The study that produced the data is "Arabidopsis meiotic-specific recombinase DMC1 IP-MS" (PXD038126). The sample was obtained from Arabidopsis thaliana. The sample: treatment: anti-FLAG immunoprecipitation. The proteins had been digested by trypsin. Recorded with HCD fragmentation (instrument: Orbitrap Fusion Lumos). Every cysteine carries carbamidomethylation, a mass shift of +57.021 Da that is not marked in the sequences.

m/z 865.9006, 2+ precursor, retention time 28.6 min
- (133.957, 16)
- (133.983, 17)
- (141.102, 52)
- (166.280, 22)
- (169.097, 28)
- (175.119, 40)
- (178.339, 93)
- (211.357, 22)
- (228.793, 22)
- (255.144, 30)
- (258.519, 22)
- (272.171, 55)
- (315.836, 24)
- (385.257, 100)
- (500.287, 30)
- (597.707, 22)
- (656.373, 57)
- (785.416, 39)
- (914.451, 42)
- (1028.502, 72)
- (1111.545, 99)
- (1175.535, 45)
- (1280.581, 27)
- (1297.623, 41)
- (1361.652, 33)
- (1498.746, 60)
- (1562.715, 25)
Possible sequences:
1. APSNSVM(ox)NEEGVDLPR (almost certain, 99%)
PTMs: oxidation on M7
Chemical formula: C70H115N21O28S
Monoisotopic mass: 1729.7941 Da
Precursor error: -4.3 ppm
Bond coverage: 11 of 15
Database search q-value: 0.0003
Residues whose order the peaks leave open: A1-P2, S3-N4, S5-V6, G11-V12
Labelled peaks: a2 (141.102) | b2 (169.097) | y1 (175.119) | y2-NH3 (255.144) | y2 (272.171) | y3 (385.257) | y4 (500.287) | y6 (656.373) | y7 (785.416) | y8 (914.451) | y9 (1028.502) | y10-CH4SO (1111.545) | y10 (1175.535) | y12 (1361.652) | y14 (1562.715)